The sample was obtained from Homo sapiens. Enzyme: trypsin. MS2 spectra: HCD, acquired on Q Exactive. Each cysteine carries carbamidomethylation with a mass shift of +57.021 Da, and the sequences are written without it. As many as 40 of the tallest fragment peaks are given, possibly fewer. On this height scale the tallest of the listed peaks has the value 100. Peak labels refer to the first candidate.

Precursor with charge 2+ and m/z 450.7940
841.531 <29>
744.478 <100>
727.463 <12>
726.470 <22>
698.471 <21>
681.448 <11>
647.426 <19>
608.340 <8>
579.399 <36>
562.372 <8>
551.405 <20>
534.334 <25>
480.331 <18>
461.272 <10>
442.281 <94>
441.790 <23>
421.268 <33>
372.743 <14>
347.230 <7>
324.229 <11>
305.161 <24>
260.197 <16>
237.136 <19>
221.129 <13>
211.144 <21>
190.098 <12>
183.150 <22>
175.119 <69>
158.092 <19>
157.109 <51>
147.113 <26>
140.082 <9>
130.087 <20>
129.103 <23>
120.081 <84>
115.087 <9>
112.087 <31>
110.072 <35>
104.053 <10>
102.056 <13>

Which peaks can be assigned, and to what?
y6 744.478
parent-NH3^2 442.281
imm(F) 120.081
y1 175.119
y1-H2O 157.109
b5 579.399
imm(R-NH3) 112.087
y2-NH3 305.161
parent-H2O^2 441.790
int PI-CO 183.150
b6 726.470
int PI 211.144
a6 698.471
a5 551.405
y5 647.426
b2-NH3 237.136
y1-NH3 158.092
b4 480.331
y6^2 372.743
int PII 324.229
b5-NH3 562.372

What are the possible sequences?
RPIIVFR (confidence 99%)